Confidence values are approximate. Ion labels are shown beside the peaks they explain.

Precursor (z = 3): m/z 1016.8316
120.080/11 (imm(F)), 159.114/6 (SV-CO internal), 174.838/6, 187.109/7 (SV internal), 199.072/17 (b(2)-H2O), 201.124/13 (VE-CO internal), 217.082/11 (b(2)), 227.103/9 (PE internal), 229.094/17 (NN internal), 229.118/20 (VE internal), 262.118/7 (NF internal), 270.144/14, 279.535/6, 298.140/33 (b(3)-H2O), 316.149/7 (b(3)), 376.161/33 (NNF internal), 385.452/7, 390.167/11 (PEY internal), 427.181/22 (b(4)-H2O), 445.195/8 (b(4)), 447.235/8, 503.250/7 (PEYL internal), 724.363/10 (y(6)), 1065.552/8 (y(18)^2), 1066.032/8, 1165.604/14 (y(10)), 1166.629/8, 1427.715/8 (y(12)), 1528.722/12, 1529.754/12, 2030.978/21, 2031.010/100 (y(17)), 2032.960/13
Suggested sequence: ESVEVNNFVPEYLTFDAEKLE[Methyl]GTFTR
Probability correct: 30%
Next best: another sequence or form [70%]

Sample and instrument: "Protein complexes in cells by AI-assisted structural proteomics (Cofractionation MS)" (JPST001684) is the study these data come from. Sample species: Bacillus subtilis subsp. subtilis str. 168. Sample conditions: strain: 168. Enzymatic digestion was performed using trypsin. Run on Q Exactive.